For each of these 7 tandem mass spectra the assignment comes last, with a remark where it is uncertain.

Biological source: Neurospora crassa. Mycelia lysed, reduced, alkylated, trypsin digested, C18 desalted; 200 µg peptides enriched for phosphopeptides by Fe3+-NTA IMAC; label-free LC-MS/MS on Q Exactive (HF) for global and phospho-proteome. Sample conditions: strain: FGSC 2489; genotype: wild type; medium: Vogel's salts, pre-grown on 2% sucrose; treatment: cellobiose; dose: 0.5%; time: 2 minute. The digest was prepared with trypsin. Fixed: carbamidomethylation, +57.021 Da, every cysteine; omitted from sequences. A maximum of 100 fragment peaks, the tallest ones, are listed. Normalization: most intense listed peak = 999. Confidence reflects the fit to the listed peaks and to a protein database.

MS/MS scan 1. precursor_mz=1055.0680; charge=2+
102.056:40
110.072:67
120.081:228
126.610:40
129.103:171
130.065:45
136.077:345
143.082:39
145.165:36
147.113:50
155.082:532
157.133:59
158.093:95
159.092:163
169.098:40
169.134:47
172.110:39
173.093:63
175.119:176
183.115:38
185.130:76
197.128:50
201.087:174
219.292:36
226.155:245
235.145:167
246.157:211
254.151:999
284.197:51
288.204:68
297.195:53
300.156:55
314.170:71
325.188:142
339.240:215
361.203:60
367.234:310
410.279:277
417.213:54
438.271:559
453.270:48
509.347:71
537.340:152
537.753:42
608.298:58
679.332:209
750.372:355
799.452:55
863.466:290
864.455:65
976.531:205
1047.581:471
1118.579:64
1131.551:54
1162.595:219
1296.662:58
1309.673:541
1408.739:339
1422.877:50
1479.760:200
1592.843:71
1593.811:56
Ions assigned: 175.119: y1+; 608.298: y6+; 679.332: y7+; 750.372: y8+; 863.466: y9+; 976.531: y10+; 1047.581: y11+; 1162.595: y12+; 1309.673: y13+; 1408.739: y14+; 1479.760: y15+; 1592.843: y16+; 417.213: b4+; 158.093: y1-NH3+; 235.145: a2+; 143.082: internal AA; 155.082: internal PG; 157.133: internal LA-CO; 169.134: internal VP-CO; 173.093: internal AT; 185.130: internal LA; 197.128: internal VP; 254.151: internal VPG; 284.197: internal VLA; 300.156: internal DAL; 367.234: internal PGVL; 438.271: internal PGVLA; 537.340: internal PGVLAV; 120.081: F immonium; 136.077: Y immonium
Rank 1: YVPGVLAVFDALLAATSGSTR as its M+1 isotope
Certainty: 0.99
Could also be: nothing close
Share of listed intensity explained: 71% | Neutral mass: 2108.121 Da (M+1 peak) | Order not shown by the fragments: Y1-G4, T16-T20

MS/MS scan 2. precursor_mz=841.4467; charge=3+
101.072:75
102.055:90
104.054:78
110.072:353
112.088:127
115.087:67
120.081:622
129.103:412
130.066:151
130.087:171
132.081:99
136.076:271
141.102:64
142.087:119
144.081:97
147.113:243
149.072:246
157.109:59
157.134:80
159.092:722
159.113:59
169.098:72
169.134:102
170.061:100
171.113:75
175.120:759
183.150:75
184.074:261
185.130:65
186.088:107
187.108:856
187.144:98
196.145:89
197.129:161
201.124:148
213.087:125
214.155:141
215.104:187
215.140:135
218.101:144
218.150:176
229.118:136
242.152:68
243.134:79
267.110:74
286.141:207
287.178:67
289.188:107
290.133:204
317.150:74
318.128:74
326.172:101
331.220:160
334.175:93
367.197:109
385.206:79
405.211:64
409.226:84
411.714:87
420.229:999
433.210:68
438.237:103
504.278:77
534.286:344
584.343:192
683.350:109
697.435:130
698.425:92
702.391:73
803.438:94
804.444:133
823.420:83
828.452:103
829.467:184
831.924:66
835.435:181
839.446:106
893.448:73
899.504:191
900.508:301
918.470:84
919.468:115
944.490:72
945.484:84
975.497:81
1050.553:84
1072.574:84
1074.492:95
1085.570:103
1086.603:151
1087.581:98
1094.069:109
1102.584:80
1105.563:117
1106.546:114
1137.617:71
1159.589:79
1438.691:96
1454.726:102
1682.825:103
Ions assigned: 175.120: y1+; 331.220: y2+; 287.178: y4++; 702.391: y5+; 839.446: y6+; 420.229: y6++; 534.286: y8++; 1102.584: y18++; 318.128: b2+; 1454.726: b12+; 157.109: y1-H2O+; 411.714: y6-NH3++; 1050.553: y8-NH3+; 1094.069: y18-NH3++; 1159.589: y19-NH3++; 290.133: a2+; 835.435: precursor-NH3+++; 102.055: E immonium; 104.054: M immonium; 110.072: H immonium; 112.088: R-NH3 immonium; 159.092: W immonium
Rank 1: WMSEVLNRPLIDLDHELERR as its M+1 isotope
Certainty: 0.80
Could also be: nothing close
Neutral mass: 2521.318 Da (M+1 peak)

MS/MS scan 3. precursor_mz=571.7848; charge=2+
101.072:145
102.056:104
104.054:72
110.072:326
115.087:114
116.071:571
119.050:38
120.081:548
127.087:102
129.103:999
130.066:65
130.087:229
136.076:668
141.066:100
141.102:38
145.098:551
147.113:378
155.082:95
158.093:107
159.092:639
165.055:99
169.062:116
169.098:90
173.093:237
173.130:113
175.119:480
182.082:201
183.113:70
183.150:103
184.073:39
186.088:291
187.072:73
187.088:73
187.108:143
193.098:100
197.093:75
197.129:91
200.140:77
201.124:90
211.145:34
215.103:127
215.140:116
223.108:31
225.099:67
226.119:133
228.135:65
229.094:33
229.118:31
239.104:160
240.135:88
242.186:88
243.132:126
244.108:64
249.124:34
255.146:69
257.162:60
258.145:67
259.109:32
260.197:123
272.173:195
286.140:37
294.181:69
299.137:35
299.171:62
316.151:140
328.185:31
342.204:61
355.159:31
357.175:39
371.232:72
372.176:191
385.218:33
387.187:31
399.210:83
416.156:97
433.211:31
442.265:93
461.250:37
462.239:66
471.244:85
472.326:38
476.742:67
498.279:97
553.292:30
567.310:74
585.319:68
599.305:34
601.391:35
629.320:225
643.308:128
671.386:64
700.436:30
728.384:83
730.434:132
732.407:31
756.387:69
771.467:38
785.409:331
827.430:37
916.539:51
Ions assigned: 182.082: y1+; 239.104: y2+; 643.308: y5+; 756.387: y6+; 827.430: y7+; 173.093: b2+; 316.151: b3+; 387.187: b4+; 476.742: y8-H2O++; 155.082: b2-H2O+; 145.098: a2+; 286.140: internal AE(me)A; 328.185: internal E(me)AL; 371.232: internal LKE; 442.265: internal ALKE; 462.239: internal KEFG; 102.056: E immonium; 120.081: F immonium; 136.076: Y immonium
Rank 1: TAE(me)ALKEFGY
Certainty: 0.50
Could also be: nothing close
Neutral mass: 1141.555 Da

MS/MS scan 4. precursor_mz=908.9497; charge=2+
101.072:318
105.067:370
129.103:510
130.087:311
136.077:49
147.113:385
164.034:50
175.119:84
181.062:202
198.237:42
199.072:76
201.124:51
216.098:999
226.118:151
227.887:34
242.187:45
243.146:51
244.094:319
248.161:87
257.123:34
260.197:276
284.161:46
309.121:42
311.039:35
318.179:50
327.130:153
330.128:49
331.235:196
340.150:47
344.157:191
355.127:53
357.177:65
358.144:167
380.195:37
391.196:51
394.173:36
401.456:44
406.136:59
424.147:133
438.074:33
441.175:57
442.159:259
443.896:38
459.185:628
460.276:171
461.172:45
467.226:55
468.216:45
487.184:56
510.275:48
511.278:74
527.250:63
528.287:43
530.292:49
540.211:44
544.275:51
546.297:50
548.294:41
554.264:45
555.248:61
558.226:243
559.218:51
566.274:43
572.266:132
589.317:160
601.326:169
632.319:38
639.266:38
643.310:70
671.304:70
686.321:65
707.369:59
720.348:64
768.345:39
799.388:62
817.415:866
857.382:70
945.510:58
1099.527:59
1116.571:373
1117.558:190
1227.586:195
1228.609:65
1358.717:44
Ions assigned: 147.113: y1+; 260.197: y2+; 331.235: y3+; 460.276: y4+; 589.317: y5+; 817.415: y7+; 945.510: y8+; 1116.571: y10+; 216.098: b2+; 344.157: b3+; 459.185: b4+; 572.266: b5+; 1227.586: b11+; 129.103: y1-H2O+; 130.087: y1-NH3+; 242.187: y2-H2O+; 199.072: b2-NH3+; 327.130: b3-NH3+; 441.175: b4-H2O+; 442.159: b4-NH3+; 554.264: b5-H2O+; 555.248: b5-NH3+; 544.275: a5+; 243.146: internal NK; 244.094: internal QD; 257.123: internal QQ; 330.128: internal EEA; 357.177: internal QDI; 358.144: internal PME; 461.172: internal MEEA; 487.184: internal PMEE; 558.226: internal PMEEA; 671.304: internal PMEEAL; 101.072: Q immonium
Rank 1: SQQDIQGNKPMEEALK as its M+1 isotope
Certainty: 0.75
Could also be: SQQDIQGN(deam)KPMEEALK - 0.20; SQQDIQ(deam)GNKPMEEALK - 0.05
Either deamidation, or the instrument picked a heavier isotope.
Neutral mass: 1815.885 Da (M+1 peak)

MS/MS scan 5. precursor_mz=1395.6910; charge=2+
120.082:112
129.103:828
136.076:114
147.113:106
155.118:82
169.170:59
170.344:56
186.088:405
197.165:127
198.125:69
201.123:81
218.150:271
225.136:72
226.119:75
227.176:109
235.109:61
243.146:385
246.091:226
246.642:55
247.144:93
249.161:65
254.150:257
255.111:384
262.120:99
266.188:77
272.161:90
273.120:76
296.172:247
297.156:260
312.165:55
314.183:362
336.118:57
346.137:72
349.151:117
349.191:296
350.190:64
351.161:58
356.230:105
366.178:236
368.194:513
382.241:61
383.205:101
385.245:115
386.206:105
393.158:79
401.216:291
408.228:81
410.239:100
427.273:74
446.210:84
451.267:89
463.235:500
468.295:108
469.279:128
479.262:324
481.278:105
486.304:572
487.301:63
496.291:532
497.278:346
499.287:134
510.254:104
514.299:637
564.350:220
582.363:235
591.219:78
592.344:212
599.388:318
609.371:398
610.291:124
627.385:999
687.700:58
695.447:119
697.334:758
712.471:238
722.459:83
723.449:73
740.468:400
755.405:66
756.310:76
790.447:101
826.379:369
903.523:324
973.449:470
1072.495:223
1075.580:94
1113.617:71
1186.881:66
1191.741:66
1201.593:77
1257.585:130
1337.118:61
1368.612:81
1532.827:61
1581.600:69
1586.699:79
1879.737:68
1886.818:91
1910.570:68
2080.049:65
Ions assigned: 147.113: y1+; 218.150: y2+; 349.191: y3+; 463.235: y4+; 697.334: y6+; 826.379: y7+; 973.449: y8+; 1257.585: y11+; 1886.818: y18+; 243.146: b2+; 314.183: b3+; 401.216: b4+; 514.299: b5+; 627.385: b6+; 740.468: b7+; 903.523: b8+; 1075.580: b10+; 129.103: y1-H2O+; 201.123: y2-NH3+; 446.210: y4-NH3+; 1368.612: y12-NH3+; 225.136: b2-H2O+; 226.119: b2-NH3+; 296.172: b3-H2O+; 297.156: b3-NH3+; 383.205: b4-H2O+; 496.291: b5-H2O+; 497.278: b5-NH3+; 609.371: b6-H2O+; 722.459: b7-H2O+; 723.449: b7-NH3+; 486.304: a5+; 599.388: a6+; 712.471: a7+; 186.088: internal NA; 227.176: internal II; 235.109: internal SF; 246.091: internal NM; 247.144: internal VF; 254.150: internal ASI-H2O; 255.111: internal NAS-H2O; 262.120: internal FN; 272.161: internal ASI; 273.120: internal NAS; 336.118: internal YGD; 349.151: internal SFN; 385.245: internal ASII; 386.206: internal NASI; 393.158: internal FNM; 120.082: F immonium; 136.076: Y immonium
Rank 1: KNASIILYGDGASNQGQVFESFNMAK as its M+1 isotope
Certainty: 0.95
Could also be: nothing close
Share of listed intensity explained: 72% | Neutral mass: 2789.367 Da (M+1 peak) | Order not shown by the fragments: K1-N2, G9-D10, G11-Q15, G16-V18, S21-F22

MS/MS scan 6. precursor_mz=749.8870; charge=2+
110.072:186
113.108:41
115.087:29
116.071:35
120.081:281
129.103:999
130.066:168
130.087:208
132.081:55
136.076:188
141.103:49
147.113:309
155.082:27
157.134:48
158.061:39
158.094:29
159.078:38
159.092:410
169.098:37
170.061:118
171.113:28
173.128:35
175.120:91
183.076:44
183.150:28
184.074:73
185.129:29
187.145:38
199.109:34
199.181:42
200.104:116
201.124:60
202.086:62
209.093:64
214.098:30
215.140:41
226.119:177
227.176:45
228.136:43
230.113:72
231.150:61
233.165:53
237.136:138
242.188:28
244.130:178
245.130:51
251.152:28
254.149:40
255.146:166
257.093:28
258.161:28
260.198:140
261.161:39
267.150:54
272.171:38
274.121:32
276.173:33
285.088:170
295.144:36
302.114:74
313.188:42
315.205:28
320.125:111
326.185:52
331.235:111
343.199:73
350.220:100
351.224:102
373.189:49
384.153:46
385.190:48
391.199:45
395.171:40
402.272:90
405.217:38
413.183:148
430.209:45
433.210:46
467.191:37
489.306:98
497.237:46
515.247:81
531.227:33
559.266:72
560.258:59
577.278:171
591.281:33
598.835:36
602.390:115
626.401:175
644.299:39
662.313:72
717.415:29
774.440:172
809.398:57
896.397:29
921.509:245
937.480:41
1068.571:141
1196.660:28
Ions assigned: 147.113: y1+; 260.198: y2+; 331.235: y3+; 402.272: y4+; 489.306: y5+; 602.390: y6+; 717.415: y7+; 774.440: y8+; 921.509: y9+; 1068.571: y10+; 1196.660: y11+; 598.835: y11++; 302.114: b2+; 430.209: b3+; 577.278: b4+; 896.397: b7+; 129.103: y1-H2O+; 130.087: y1-NH3+; 242.188: y2-H2O+; 413.183: b3-NH3+; 559.266: b4-H2O+; 560.258: b4-NH3+; 274.121: a2+; 230.113: internal SAA; 320.125: internal FGD; 343.199: internal LSAA; 391.199: internal DKF; 433.210: internal FGDL; 467.191: internal FFGD; 120.081: F immonium; 159.092: W immonium
Rank 1: WDKFFGDLSAAIK as its M+1 isotope
Certainty: 0.99
Could also be: nothing close
Share of listed intensity explained: 50% | Neutral mass: 1497.759 Da (M+1 peak) | Order not shown by the fragments: W1-D2

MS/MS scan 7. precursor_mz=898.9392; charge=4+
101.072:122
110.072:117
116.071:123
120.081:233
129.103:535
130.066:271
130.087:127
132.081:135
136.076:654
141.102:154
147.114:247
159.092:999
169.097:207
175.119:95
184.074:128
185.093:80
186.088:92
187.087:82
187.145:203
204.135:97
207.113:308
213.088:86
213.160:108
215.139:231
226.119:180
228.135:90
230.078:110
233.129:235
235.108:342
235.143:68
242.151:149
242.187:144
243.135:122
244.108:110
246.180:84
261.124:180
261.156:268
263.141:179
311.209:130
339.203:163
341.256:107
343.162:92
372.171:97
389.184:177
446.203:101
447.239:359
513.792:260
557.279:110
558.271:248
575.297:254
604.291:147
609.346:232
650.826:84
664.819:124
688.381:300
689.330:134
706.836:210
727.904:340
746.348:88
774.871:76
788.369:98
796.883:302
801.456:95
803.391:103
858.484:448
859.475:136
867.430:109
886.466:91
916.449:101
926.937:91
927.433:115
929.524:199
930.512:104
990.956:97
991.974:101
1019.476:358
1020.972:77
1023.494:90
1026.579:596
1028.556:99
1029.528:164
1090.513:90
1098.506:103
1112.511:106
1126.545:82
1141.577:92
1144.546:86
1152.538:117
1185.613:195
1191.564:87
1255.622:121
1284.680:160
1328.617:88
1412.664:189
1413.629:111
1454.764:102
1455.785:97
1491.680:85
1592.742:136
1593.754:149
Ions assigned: 147.114: y1+; 204.135: y2+; 261.156: y3+; 447.239: y4+; 575.297: y5+; 688.381: y6+; 801.456: y7+; 858.484: y8+; 929.524: y9+; 1026.579: y10+; 513.792: y10++; 1255.622: y12+; 235.108: b2+; 803.391: b7+; 1191.564: b10+; 1328.617: b11+; 664.819: b11++; 1491.680: b12+; 746.348: b12++; 1592.742: b13+; 796.883: b13++; 926.937: b15++; 990.956: b16++; 1019.476: b17++; 1112.511: b18++; 129.103: y1-H2O+; 130.087: y1-NH3+; 558.271: y5-NH3+; 991.974: y18-NH3++; 788.369: b13-NH3++; 207.113: a2+; 141.102: internal PA-CO; 169.097: internal PA; 185.093: internal DP-CO; 186.088: internal QG; 213.088: internal DP; 226.119: internal PQ; 228.135: internal IN; 230.078: internal ND; 233.129: internal PY-CO; 242.151: internal IQ; 244.108: internal GW; 261.124: internal PY; 339.203: internal PAGL; 343.162: internal IND; 389.184: internal PQY; 446.203: internal PYQG; 101.072: Q immonium; 110.072: H immonium; 136.076: Y immonium; 159.092: W immonium; 927.433: b15++ isotope; 1593.754: b13+ isotope
Rank 1: YAVDPTRPQYHYTPYQGWINDPAGLIQWGGK as its M+1 isotope
Certainty: 0.65
Could also be: YAVDPTRPQYHYTPYQGWIN(deam)DPAGLIQWGGK - 0.35
Either deamidation, or the instrument picked a heavier isotope.
Neutral mass: 3591.728 Da (M+1 peak)